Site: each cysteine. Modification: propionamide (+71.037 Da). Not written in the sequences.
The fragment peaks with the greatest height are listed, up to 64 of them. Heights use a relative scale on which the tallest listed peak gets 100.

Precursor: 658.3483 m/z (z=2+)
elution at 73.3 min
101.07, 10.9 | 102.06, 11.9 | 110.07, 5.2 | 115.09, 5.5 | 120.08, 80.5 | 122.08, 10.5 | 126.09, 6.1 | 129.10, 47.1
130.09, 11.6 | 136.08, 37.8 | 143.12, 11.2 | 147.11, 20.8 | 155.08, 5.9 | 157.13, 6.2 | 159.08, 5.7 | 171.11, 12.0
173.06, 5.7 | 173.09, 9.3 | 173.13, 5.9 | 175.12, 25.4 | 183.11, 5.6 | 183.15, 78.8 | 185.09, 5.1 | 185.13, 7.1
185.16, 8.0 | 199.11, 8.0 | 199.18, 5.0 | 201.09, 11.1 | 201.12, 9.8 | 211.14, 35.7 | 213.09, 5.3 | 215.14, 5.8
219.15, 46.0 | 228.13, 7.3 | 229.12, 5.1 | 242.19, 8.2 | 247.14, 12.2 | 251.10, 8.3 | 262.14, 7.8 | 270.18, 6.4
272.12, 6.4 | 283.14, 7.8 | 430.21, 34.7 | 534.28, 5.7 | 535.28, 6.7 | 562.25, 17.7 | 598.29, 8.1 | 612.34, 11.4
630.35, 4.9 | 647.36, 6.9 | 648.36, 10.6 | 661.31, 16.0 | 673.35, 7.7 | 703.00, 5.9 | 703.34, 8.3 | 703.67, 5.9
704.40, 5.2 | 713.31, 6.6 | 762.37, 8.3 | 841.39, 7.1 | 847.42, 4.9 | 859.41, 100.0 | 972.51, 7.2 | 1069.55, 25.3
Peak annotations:
mz,ion
859.41,y_9
120.08,imm F
183.15,internal PL-CO
129.10,y_1-H2O
219.15,a_2
211.14,internal PL
430.21,y_9 2+
1069.55,y_11
147.11,y_1
562.25,y_6
661.31,y_7
247.14,b_2
171.11,internal PT-CO
130.09,y_1-NH3
201.12,internal TV
762.37,y_8
199.11,internal PT
262.14,y_2
228.13,internal VGA
972.51,y_10
535.28,y_11 2+
173.13,internal TV-CO
173.06,internal GD
183.11,internal TV-H2O
What it could be: {"FVPLPTVGAGDDK": "99%"}
Formula: C60H94N14O19
Intensity explained: 64%
Backbone bonds with an ion: 8 of 12
Protein: ATP-dependent Clp protease proteolytic subunit (PANT1444_LOCUS13481, A0A7S0EWF6)
Neutral mass: 1314.682 Da
Order taken from the database: F1-V2, G8-D11

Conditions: Sample details: method: Q Exactive HF. Protein digestion was performed with trypsin. The method of fragmentation was HCD.